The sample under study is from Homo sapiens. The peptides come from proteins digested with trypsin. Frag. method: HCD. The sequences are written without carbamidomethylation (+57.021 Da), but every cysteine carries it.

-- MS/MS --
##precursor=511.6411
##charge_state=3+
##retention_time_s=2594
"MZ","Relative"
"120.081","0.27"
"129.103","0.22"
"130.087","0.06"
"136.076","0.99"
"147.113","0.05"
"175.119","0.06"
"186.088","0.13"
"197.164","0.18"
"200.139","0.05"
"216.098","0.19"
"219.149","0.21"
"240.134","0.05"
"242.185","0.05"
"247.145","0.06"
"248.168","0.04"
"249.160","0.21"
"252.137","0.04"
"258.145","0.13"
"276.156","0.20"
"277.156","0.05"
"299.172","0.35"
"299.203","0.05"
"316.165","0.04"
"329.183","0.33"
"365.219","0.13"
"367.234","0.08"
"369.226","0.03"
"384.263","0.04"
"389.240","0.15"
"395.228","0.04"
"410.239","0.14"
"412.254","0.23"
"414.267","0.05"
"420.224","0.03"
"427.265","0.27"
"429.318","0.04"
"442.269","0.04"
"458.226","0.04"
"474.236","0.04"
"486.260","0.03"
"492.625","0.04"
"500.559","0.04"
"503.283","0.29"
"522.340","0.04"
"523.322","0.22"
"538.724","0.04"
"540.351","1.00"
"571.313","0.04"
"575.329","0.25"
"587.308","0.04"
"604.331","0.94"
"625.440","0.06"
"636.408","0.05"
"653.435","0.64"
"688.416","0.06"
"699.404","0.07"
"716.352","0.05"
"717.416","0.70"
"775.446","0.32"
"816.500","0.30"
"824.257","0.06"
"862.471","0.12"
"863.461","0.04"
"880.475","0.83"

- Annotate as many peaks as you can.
  129.103 [y1-H2O], 130.087 [y1-NH3], 136.076 [immonium Y], 147.113 [y1], 186.088 [int GQ], 216.098 [int TN], 242.185 [b2], 249.160 [int LY-CO], 258.145 [y2-H2O], 276.156 [y2], 277.156 [int LY], 299.172 [int LGQ], 329.183 [int LTN], 389.240 [y3], 410.239 [b4-NH3], 412.254 [int LGQL], 427.265 [b4], 442.269 [int LTNL], 458.226 [int TNLE], 486.260 [y4-NH3], 503.283 [y4], 522.340 [b5-H2O], 523.322 [b5-NH3], 540.351 [b5], 587.308 [y5-NH3], 604.331 [y5], 625.440 [a6], 636.408 [b6-NH3], 653.435 [b6], 699.404 [y6-H2O], 717.416 [y6], 816.500 [b7], 862.471 [y7-H2O], 880.475 [y7]

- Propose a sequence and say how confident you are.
  KLGQLLYLTNLEK
Posterior probability: 99%